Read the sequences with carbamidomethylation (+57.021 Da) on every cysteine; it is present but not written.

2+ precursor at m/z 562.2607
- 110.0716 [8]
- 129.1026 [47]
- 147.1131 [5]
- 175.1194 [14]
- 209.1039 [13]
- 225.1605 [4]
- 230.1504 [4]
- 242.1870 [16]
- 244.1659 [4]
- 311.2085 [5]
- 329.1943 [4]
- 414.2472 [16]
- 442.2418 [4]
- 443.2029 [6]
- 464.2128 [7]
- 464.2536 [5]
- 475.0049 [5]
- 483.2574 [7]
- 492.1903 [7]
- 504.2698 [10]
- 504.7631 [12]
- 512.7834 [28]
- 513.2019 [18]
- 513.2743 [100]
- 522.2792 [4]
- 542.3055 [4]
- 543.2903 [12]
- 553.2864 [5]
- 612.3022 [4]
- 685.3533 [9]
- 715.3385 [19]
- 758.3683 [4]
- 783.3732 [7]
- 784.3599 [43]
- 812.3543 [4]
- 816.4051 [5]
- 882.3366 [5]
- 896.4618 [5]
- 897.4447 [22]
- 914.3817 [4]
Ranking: none found
Measured neutral mass: 1122.507 Da

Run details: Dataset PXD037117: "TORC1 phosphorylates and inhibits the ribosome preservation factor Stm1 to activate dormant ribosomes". Organisms in this study: Saccharomyces cerevisiae and Homo sapiens. Recorded for this sample: extract: phosphopeptides (Fe(III)-IMAC enrichment). Acquired on Orbitrap Fusion Lumos.